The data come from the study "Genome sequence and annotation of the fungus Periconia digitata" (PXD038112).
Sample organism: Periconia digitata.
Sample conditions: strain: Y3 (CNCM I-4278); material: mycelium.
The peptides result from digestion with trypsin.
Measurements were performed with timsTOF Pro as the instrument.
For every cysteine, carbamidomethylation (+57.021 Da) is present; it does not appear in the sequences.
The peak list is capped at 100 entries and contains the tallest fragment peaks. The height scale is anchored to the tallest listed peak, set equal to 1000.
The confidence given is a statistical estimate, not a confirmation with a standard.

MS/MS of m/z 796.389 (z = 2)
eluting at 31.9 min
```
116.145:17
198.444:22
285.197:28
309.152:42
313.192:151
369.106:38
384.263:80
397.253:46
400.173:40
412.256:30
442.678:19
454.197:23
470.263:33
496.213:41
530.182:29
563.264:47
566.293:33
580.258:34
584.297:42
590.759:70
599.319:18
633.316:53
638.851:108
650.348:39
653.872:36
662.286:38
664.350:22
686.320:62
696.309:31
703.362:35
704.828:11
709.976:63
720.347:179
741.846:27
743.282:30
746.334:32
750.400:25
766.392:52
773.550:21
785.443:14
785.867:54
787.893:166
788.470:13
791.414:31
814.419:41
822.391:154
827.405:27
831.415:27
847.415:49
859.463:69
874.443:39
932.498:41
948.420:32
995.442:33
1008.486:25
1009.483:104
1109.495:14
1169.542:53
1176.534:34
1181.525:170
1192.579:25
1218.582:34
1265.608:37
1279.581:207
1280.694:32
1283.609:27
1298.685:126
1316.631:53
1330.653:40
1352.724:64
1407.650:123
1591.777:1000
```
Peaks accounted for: y5 at 650.348, y7 at 822.391, y8 at 1008.486, y10++ at 590.759, y11 at 1279.581, y12 at 1407.650, b3 at 313.192, b4 at 412.256, b6 at 584.297, b8 at 827.405, b12 at 1316.631, y5-NH3 at 633.316, b6-H2O at 566.293, a3 at 285.197, precursor-NH3++ at 787.893, precursor at 1591.777
Match: LAQVGDWGDFQVEK (99%)
PTMs: none; Formula: C72H106N18O23; Monoisotopic mass: 1590.7678 Da; Share of listed intensity explained: 47%; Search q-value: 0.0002; Organism: Periconia digitata; Precursor neutral mass: 1590.763 Da